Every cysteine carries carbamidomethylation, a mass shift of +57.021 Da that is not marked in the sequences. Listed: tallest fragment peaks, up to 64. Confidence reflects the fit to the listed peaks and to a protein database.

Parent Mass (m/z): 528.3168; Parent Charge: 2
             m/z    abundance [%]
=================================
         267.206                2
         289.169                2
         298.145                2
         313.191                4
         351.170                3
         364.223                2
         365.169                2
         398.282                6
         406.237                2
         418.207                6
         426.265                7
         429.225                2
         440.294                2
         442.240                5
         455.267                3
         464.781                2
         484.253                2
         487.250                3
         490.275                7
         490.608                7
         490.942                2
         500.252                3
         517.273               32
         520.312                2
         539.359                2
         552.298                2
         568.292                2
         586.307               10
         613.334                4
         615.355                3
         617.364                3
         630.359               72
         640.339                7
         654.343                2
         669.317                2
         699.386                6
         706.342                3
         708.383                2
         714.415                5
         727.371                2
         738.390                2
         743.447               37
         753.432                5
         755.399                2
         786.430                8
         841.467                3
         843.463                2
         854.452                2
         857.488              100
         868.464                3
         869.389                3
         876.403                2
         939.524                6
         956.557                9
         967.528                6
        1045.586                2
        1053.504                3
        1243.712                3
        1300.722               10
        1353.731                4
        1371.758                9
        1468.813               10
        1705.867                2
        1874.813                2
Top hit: VVNIIVENR (very high)
PTMs: none
Formula: C46H82N14O14
Calculated monoisotopic mass: 1054.6135 Da
Precursor error: +5.3 ppm
Share of listed intensity explained: 59%
Backbone bonds with an ion: 6 of 8
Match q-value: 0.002
Peptide ends: one end was not made by the enzyme
Order not shown by the fragments: E7-R9
Marked peaks: 313.191 (b3); 418.207 (y3); 500.252 (y4-NH3); 517.273 (y4); 539.359 (b5); 613.334 (y5-NH3); 630.359 (y5); 743.447 (y6); 857.488 (y7); 939.524 (y8-NH3); 956.557 (y8)

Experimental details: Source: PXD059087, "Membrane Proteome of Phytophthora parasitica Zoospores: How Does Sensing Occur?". Organism(s): Phytophthora nicotianae. Experimental condition: material: zoospore flagella membrane fraction; time: zoospore stage; medium: V8 liquid medium, then 2% water agar for 7 days, zoospores released in water; extract: membrane-enriched (Mem-PER), SDS-PAGE gel band in-gel tryptic digest. The enzyme used for digestion was trypsin. Instrument = timsTOF Pro.